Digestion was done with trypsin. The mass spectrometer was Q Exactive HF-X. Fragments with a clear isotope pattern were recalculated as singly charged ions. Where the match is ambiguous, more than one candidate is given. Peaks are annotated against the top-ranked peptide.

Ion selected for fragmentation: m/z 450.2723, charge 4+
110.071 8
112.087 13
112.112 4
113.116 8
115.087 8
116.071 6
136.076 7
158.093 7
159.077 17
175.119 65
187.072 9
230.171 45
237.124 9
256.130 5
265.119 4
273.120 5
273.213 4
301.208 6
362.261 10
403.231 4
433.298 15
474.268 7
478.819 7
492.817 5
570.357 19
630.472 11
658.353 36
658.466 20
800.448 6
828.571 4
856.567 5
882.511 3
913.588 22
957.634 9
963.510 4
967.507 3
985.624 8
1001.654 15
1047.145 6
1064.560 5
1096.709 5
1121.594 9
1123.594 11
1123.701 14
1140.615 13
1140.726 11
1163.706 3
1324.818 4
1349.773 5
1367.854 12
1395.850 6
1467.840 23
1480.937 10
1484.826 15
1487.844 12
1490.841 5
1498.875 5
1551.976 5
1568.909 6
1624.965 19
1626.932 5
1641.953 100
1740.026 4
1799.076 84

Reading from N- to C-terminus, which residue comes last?
R (arginine).

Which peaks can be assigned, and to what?
  175.119 y1 +R
  403.231 y3 +LD
  474.268 y4 +A
  658.353 y6 +PS
  1140.615 y11
  301.208 b1 +[TMT6plex]-A
  658.466 b2 +K[TMT6plex]
  856.567 b4 +PT
  913.588 b5 +G
  492.817 b6^2 +A
  1140.726 b7 +R
  1324.818 b9 +PS
  1395.850 b10 +A
  158.093 y1-17
  273.120 y2-17
  1123.594 y11-17
  1123.701 b7-17
  273.213 a1
  630.472 a2
  828.571 a4
  1367.854 a10
  256.130 internal-PTG
  112.087 immonium R-17
  230.171 intact tag

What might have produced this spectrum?
[TMT6plex]-AK[TMT6plex]PTGARPSALDR (confidence 99%)

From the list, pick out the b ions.
b1, b2, b4, b5, b6, b7, b9 and b10.